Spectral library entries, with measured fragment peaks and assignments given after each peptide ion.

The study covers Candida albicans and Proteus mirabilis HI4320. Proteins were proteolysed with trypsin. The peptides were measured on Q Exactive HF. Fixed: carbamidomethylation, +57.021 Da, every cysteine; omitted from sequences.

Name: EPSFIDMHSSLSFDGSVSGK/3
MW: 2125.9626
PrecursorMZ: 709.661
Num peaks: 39
120.081 999 imm(F)
123.001 57
129.103 273 y1-H2O
130.087 142 y1-NH3
130.867 60
136.076 183
147.113 187 y1
159.092 65
162.499 53
175.120 111
181.098 163
189.103 67
201.122 48 internal SL
204.135 141 y2
207.113 643 internal SF-CO
209.092 208 b2-H2O
225.098 76 internal HS
228.135 72
233.165 162 internal FI-CO
235.108 150 internal SF
261.160 114 internal FI
268.132 53
269.107 108 internal MH
291.166 413 y3
296.125 165 b3-H2O
384.131 86 internal DMH
390.235 97 y4
397.189 138
415.198 189
443.195 80 b4-H2O
477.266 58 y5
534.286 263 y6
649.311 201 y7
671.304 56 b6-H2O
678.323 63
846.427 59
883.423 86 y9
1083.520 57 y11
1170.560 69 y12
Est. probability: 0.99

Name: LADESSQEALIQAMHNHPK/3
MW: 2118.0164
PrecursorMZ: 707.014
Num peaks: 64
120.081 199
129.103 263 y1-H2O
130.086 145 y1-NH3
132.102 142
136.076 999
147.113 189 y1
157.133 810 a2
175.119 350
181.061 150
185.129 562 b2
187.071 153
197.128 103
201.087 220
201.124 241
215.140 499
216.098 173
216.347 164
216.367 103
217.082 249
226.118 345
226.156 123 y2-H2O
229.119 166
235.145 456
239.115 103
243.134 198
244.165 639 y2
245.078 420
245.133 124
247.128 249
252.108 128
258.109 174
261.144 113
263.138 165
267.109 285
288.204 214
289.206 217
294.146 107
300.155 310 b3
312.119 143
314.098 118
314.172 160 internal EAL
325.188 211
329.146 152 internal QEA
383.122 112
389.168 104 internal HNH
414.161 101
495.264 169 y4
633.327 126
674.292 127
763.369 178 y6
834.404 284 y7
860.355 121 b8
944.453 126
945.448 257
946.436 110
962.459 210 y8
995.404 175
1024.574 108
1025.579 157
1059.383 116
1075.545 296 y9
1146.634 127
1188.626 207 y10
1259.669 109 y11
Est. probability: 0.99

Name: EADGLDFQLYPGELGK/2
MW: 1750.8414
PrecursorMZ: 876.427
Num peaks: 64
120.081 214 imm(F)
127.086 45 internal PG-CO
129.102 117 y1-H2O
130.086 51 y1-NH3
136.075 99 imm(Y)
141.102 34
143.118 64 internal GL-CO
147.113 86 y1
155.081 194 internal PG
169.097 47
171.113 50 internal GL
173.055 48 internal DG
173.092 74 a2
175.119 35
183.076 152 b2-H2O
183.149 40
186.123 96 y2-H2O
187.071 31 internal AD
197.128 30
201.086 31 b2
204.134 171 y2
214.119 40
235.107 72 internal DF-CO
240.133 53
241.156 40
242.152 40
244.092 48 internal ADG
256.129 32
258.144 49
261.124 30 internal YP
263.103 55 internal DF
268.128 35
276.135 89 internal FQ
284.124 312 internal PGE
286.139 135 internal DGL
298.103 110 b3-H2O
311.173 34
317.218 262 y3
329.183 38
355.124 218 b4-H2O
369.213 81
389.218 47 internal FQL
391.158 119 internal DFQ
397.209 210 internal PGEL
401.167 92 internal DGLD
422.201 53
426.235 29
440.213 68
446.259 50 y4
447.187 52 internal YPGE
454.226 30 internal PGELG
458.223 73
468.209 73 b5-H2O
472.239 58
503.282 67 y5
504.246 73 internal LDFQ
532.270 33
582.324 92 y6-H2O
583.237 79 b6-H2O
600.334 999 y6
745.398 35
763.397 212 y7
1171.605 46
1266.620 30
Est. probability: 0.99

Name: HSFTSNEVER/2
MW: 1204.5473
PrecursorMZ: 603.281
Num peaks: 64
120.081 163 imm(F)
122.070 61
129.102 697
130.086 283
130.096 62
147.112 463
152.082 343
156.077 82
157.109 74 y1-H2O
158.093 118 y1-NH3
175.119 913 y1
179.093 209
180.077 281
187.144 89
195.088 174
197.103 314 a2
197.128 568
201.124 73
207.087 193 b2-H2O
207.112 143
208.072 78
215.139 286
216.098 123
216.642 111
225.098 999 b2
226.154 92
230.114 62
231.097 118
242.186 142
244.092 82
244.165 172
249.098 75
260.197 719
261.126 66
262.116 70
269.125 70
302.792 74
324.145 352
326.170 862
331.126 128 internal SNE
336.146 129
341.218 423
342.221 437
343.159 86 internal NEV
344.182 517
371.229 309
389.239 299
403.229 228 y3
429.269 87
432.171 76 internal TSNE
457.265 108
470.279 80
490.287 231
532.270 83 y4
585.361 145
646.315 91 y5
733.345 279 y6
834.397 474 y7
981.464 793 y8
989.487 72
1050.483 93 y9-H2O
1068.252 83
1068.497 980 y9
1078.471 189
Est. probability: 0.99

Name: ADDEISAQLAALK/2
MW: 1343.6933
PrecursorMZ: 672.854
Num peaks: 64
120.081 193
129.102 348 y1-H2O
130.086 186 y1-NH3
136.076 71
141.066 347
147.113 320 y1
157.134 158 internal LA-CO
159.076 372 a2
175.119 193
185.055 143
185.128 164 internal LA
187.071 614 b2
197.129 212
200.102 110 internal AQ
201.123 74 internal IS
203.066 68 internal DD-CO
215.139 251 internal EI-CO
217.082 258 internal DE-CO
230.113 109
231.061 269 internal DD
242.150 85 internal QL
243.133 178 internal EI
245.077 776 internal DE
256.165 161 internal LAA
260.196 220 y2
284.087 85 b3-H2O
287.134 254 internal SAQ
296.160 80
298.140 79
302.098 999 b3
302.813 77
312.156 89
313.187 154 internal AQL
331.234 354 y3
342.095 103 internal DDE-H2O
358.161 160 internal DEI
360.103 296 internal DDE
367.196 120
382.209 83
384.225 117 internal AQLA
385.134 125
400.218 237 internal ISAQ
402.270 462 y4
403.145 260 a4
413.129 132 b4-H2O
429.204 71
431.141 377 b4
436.220 82
453.244 156
471.256 299
498.221 76
515.356 228 y5
524.283 147
542.293 306
626.388 91 y6-NH3
643.414 107 y6
655.378 120
714.452 237 y7
757.451 85
801.481 871 y8
860.443 100
914.570 238 y9
989.466 68
1102.551 127
Est. probability: 0.99

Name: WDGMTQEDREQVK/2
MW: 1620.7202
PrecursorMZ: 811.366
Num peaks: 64
129.102 310 y1-H2O
130.065 534
130.086 237 y1-NH3
132.081 204
147.113 377 y1
158.060 65
159.091 999 imm(W)
161.074 70
170.060 147
175.119 59
190.068 133
202.086 136
212.102 58 internal TQ-H2O
214.096 66
230.113 64 internal TQ
234.145 55
246.181 153 y2
257.091 63
274.118 60 a2
285.086 301
296.103 58
302.113 225 b2
302.794 46
302.834 59
304.094 46 internal DGM
305.095 65
306.160 57
314.113 58
324.097 72
333.088 75
342.108 151
358.209 46
359.134 504 b3
387.132 59
396.165 46
414.178 81
478.231 70
485.278 49
630.283 46
658.269 45
659.383 283 y5
660.815 65 y11++
757.377 47 y6-NH3
774.410 155 y6
794.362 47
802.846 48 precursor-NH3++
885.423 52
886.408 68
887.390 51
903.447 195 y7
958.452 47
1004.458 51
1014.484 81 y8-NH3
1031.508 194 y8
1075.435 81
1114.540 52 y9-H2O
1115.535 66 y9-NH3
1132.560 270 y9
1192.517 46
1304.596 45
1320.620 250 y11
1376.552 45 b11
1435.641 136 y12
1447.600 49
Est. probability: 0.99